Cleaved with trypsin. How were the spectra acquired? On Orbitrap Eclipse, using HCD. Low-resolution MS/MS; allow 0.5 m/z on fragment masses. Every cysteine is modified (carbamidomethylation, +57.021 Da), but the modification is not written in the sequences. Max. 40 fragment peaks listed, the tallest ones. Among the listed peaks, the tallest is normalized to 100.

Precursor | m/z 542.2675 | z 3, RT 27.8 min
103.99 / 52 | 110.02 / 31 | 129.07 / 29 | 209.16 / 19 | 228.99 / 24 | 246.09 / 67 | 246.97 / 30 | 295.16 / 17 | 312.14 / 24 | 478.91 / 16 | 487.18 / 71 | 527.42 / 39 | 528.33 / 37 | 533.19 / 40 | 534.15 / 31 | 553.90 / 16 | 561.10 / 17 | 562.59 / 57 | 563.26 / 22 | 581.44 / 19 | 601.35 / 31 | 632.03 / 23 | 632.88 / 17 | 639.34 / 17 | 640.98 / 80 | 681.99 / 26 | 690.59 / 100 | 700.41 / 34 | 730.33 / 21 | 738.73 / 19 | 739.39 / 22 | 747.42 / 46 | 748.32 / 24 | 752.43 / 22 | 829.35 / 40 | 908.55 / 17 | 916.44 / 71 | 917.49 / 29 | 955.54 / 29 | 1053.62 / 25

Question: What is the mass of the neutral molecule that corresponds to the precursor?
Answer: 1623.781 Da [(m/z − 1.00728) × 3].

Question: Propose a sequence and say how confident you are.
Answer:
* MNVGVAHSEVNPNTR - 99%

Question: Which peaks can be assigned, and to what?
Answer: 690.59 y13++, 640.98 y12++, 487.18 y4, 916.44 y8, 246.09 b2, 562.59 y10++, 103.99 Imm-M, 747.42 y14++, 829.35 y7, 527.42 y9++, 700.41 y6, 601.35 y5, 110.02 Imm-H, 917.49 y8 iso1, 1053.62 y9, 228.99 b2-NH3, 632.03 y12-H2O++, 553.90 y10-H2O++

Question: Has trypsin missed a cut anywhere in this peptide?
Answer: No.

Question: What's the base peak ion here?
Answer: m/z 690.59 is y13++: the last 13 residues (VGVAHSEVNPNTR), charge 2+.